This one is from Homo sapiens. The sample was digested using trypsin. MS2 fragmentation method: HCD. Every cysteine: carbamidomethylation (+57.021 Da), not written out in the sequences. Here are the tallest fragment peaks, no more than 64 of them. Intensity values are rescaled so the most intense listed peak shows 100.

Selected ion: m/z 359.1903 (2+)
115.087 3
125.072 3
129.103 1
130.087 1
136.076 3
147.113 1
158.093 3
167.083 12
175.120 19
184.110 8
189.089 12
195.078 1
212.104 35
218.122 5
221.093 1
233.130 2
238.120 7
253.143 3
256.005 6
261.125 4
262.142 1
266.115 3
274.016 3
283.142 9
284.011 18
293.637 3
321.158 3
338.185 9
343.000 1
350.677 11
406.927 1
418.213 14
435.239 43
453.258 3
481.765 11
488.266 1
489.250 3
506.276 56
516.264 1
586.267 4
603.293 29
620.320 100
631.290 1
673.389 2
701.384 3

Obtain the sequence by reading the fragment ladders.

A precursor at m/z 359.1903 with charge 2+ means a neutral mass of 716.366 Da.

Stepping through the y ions from the C-terminus, beginning from water plus a proton (19.018):
y1 175.120: +156.102 = R
y2 338.185: +163.065 = Y
y3 435.239: +97.054 = P
y4 506.276: +71.037 = A
y5 620.320: +114.044 = N
The gap from the last y ion to the whole peptide (MH+) is 97.05, which corresponds to P

From a start of one proton (1.007), the b ions read from the N-terminal end:
b2 212.104: +211.097 = a gap, perhaps N + P
b3 283.142: +71.038 = A
MH+ - H2O - last b ion: 416.22 = an unread stretch

We match the spectrum to PNAPYR, calculated mass 716.361 Da.

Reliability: 0.99
Fragment annotation:
* 175.120 = y(1)
* 338.185 = y(2)
* 435.239 = y(3)
* 506.276 = y(4)
* 620.320 = y(5)
* 212.104 = b(2)
* 283.142 = b(3)
* 158.093 = y(1)-NH3
* 321.158 = y(2)-NH3
* 418.213 = y(3)-NH3
* 488.266 = y(4)-H2O
* 489.250 = y(4)-NH3
* 603.293 = y(5)-NH3
* 195.078 = b(2)-NH3
* 266.115 = b(3)-NH3
* 184.110 = a(2)
* 350.677 = precursor-NH3(2+)
* 233.130 = int PY-CO
* 261.125 = int PY
* 136.076 = imm(Y)